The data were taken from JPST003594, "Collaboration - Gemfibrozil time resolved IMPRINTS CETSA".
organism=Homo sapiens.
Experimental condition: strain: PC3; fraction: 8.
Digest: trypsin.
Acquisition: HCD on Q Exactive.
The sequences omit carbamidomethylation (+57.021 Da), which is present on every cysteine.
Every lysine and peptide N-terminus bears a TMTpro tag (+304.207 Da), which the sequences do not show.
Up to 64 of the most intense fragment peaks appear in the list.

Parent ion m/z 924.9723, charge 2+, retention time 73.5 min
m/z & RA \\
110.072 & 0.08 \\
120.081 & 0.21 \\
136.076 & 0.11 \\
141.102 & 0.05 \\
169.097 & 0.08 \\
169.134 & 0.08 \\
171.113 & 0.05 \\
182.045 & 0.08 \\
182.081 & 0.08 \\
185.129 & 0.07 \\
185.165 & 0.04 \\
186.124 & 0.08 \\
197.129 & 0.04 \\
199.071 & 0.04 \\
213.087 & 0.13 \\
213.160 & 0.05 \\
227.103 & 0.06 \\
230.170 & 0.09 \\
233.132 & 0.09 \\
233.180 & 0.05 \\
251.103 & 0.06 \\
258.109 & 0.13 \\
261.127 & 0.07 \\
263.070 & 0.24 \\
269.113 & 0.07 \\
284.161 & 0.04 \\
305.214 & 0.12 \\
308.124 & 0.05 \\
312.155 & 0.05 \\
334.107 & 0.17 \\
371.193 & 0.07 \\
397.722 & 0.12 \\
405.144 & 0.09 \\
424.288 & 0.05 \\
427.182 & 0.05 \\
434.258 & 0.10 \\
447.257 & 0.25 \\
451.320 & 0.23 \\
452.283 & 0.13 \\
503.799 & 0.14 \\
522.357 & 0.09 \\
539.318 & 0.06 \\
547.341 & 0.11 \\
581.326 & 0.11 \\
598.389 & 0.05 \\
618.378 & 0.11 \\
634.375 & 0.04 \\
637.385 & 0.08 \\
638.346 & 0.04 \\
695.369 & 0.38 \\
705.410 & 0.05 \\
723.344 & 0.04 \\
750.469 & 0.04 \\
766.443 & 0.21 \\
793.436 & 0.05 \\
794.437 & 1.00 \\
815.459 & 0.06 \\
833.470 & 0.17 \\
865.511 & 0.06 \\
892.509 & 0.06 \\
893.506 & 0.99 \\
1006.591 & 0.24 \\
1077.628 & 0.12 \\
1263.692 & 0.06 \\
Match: FEGGVVIAADM[+15.9949]LGSY
ID confidence: very strong, 99%
Elemental formula: C77[13C]7H130N16[15N]2O26S
Precursor error: +0.0 ppm
Share of listed intensity explained: 64%
Peptide ends: one end was not made by the enzyme
Order taken from the database: A9-D10, M11-G13
Peak identities: 182.081 y1 | 269.113 y2 | 452.283 b1 | 581.326 b2 | 638.346 b3 | 695.369 b4 | 794.437 b5 | 893.506 b6 | 1006.591 b7 | 1077.628 b8 | 1263.692 b10 | 251.103 y2-H2O | 308.124 y3-H2O | 424.288 a1 | 766.443 a5 | 865.511 a6 | 171.113 LG internal | 185.129 IA internal | 185.165 VI-CO internal | 213.160 VI internal | 233.132 M[+15.9949]L-CO internal | 258.109 AAD internal | 261.127 M[+15.9949]L internal | 263.070 DM[+15.9949] internal | 334.107 ADM[+15.9949] internal | 371.193 IAAD internal | 405.144 AADM[+15.9949] internal | 120.081 Imm-F | 136.076 Imm-Y | 305.214 intact tag